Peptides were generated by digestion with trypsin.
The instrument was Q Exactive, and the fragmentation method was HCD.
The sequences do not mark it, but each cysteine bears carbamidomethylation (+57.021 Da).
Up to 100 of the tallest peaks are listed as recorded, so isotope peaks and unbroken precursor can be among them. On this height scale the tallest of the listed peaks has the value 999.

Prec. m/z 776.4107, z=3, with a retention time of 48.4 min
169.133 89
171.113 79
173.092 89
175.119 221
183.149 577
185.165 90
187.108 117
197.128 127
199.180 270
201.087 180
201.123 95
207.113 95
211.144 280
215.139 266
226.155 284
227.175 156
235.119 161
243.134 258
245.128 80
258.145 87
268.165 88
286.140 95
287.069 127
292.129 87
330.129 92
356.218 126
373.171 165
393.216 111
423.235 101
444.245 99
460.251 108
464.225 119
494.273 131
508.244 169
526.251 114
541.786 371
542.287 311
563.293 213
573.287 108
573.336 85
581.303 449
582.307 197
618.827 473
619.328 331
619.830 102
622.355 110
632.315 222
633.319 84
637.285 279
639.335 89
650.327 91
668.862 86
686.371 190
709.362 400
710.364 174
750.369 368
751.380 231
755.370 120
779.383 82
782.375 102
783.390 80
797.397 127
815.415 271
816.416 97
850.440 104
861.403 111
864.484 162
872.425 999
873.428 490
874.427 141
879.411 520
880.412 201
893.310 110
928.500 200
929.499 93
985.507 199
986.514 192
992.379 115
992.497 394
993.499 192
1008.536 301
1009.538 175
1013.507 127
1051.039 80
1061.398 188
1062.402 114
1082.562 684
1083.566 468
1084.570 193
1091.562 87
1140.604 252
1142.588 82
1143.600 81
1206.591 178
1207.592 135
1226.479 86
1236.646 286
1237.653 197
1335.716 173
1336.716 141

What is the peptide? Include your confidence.
PKPVAEEISGIDVLELEDM[+15.9949]VK
Confidence in the match: near certain
Next best: none in contention

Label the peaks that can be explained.
393.216	y(3)
508.244	y(4)
637.285	y(5)
750.369	y(6)
879.411	y(7)
992.497	y(8)
1091.562	y(9)
1206.591	y(10)
226.155	b(2)
622.355	b(6)
864.484	b(8)
1008.536	b(10)
1236.646	b(12)
618.827	b(12)++
1335.716	b(13)
444.245	y(4)-CH4SO
573.287	y(5)-CH4SO
686.371	y(6)-CH4SO
815.415	y(7)-CH4SO
861.403	y(7)-H2O
928.500	y(8)-CH4SO
1142.588	y(10)-CH4SO
258.145	internal ISG
268.165	internal PVA
286.140	internal GID
330.129	internal AEE
356.218	internal LEL
373.171	internal SGID
526.251	internal PVAEE
639.335	internal PVAEEI
619.328	b(12)++ M+1
619.830	b(12)++ M+2
816.416	y(7)-CH4SO M+1
880.412	y(7) M+1
929.499	y(8)-CH4SO M+1
993.499	y(8) M+1
1009.538	b(10) M+1
1143.600	y(10)-CH4SO M+1
1207.592	y(10) M+1
1237.653	b(12) M+1
1336.716	b(13) M+1

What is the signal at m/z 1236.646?
Assignment for m/z 1236.646: b(12), i.e. the first 12 residues (PKPVAEEISGID), charge 1+.

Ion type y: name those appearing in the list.
y3, y4, y5, y6, y7, y8, y9 and y10.

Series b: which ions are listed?
b2, b6, b8, b10, b12 and b13.